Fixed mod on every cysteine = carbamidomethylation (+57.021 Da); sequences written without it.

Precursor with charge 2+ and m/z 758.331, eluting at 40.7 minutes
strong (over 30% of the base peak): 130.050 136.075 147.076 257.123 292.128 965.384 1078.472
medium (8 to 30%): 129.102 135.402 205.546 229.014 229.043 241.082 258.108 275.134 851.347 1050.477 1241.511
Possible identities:
- KEYAEDDNIYQQ (0.90)
Modifications: none
Share of listed intensity explained: 80%
Backbone bonds with an ion: 5 of 11
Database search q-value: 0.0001
Stretches of unproven order: K1-D7
Peak identities:
130.050 → y1-NH3
136.075 → imm. Y
147.076 → y1
257.123 → y2-H2O
258.108 → y2-NH3
275.134 → y2
292.128 → YQ internal
851.347 → b7
965.384 → b8
1050.477 → a9
1078.472 → b9
1241.511 → b10

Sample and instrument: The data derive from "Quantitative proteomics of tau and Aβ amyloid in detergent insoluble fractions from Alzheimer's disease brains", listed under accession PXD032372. Sampled organism(s): Homo sapiens. Sample details: material: frontal cortex; clinical group: Alzheimer's disease. The protease here was Lys-N. The fragmentation method was HCD, and the measurements were made on Orbitrap Eclipse.